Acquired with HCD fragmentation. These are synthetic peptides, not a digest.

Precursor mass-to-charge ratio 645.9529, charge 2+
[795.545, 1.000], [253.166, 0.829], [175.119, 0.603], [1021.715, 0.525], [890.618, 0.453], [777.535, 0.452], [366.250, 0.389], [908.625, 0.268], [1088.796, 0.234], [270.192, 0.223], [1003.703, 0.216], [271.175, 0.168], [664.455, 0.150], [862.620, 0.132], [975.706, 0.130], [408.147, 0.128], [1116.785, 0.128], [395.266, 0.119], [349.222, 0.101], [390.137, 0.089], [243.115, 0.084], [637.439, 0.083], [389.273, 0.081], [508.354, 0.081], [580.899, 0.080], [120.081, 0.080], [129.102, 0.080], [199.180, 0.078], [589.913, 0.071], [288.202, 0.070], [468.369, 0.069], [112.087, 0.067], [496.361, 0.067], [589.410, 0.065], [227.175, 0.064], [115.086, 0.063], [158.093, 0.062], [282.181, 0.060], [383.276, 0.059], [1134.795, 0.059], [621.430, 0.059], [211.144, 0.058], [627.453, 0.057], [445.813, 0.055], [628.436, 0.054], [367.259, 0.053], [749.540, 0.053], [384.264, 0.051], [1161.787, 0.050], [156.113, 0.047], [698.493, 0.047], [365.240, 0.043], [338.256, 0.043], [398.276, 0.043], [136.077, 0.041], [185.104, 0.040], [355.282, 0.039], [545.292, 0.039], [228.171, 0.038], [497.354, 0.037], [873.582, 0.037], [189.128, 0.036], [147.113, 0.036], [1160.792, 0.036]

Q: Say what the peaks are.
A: 112.087 [imm R-NH3], 158.093 [y1-NH3], 175.119 [y1], 199.180 [int(LL-CO)], 211.144 [int(LP)], 227.175 [int(LL)], 253.166 [b2-NH3], 270.192 [b2], 271.175 [y2-NH3], 282.181 [int(LPA)], 288.202 [y2], 355.282 [a3], 366.250 [b3-NH3], 383.276 [b3], 384.264 [y3-NH3], 389.273 [b7++], 395.266 [int(LLPA)], 398.276 [y7++], 445.813 [b8++], 468.369 [a4], 496.361 [b4], 580.899 [y10-NH3++], 589.410 [y10++], 589.913 [y10++ isotope], 621.430 [int(PALLIL)], 627.453 [y5], 637.439 [prec-NH3++], 664.455 [b6], 698.493 [y6], 749.540 [a7], 777.535 [b7], 795.545 [y7], 862.620 [a8], 890.618 [b8], 908.625 [y8], 975.706 [a9], 1003.703 [b9], 1021.715 [y9], 1088.796 [a10], 1116.785 [b10], 1160.792 [y10-NH3], 1161.787 [y10-NH3 isotope]

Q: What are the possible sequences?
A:
- LRLLPALLILR: 99%

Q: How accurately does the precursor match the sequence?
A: Calculated m/z: 645.9528; error: +0.1 ppm.

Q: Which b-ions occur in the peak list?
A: b2, b3, b4, b6, b7, b8, b9 and b10.

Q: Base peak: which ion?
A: The peak at m/z 795.545 belongs to y7, i.e. the last 7 residues (PALLILR), charge 1+.

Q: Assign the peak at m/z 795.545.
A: At m/z 795.545: y7, corresponding to the last 7 residues (PALLILR), charge 1+.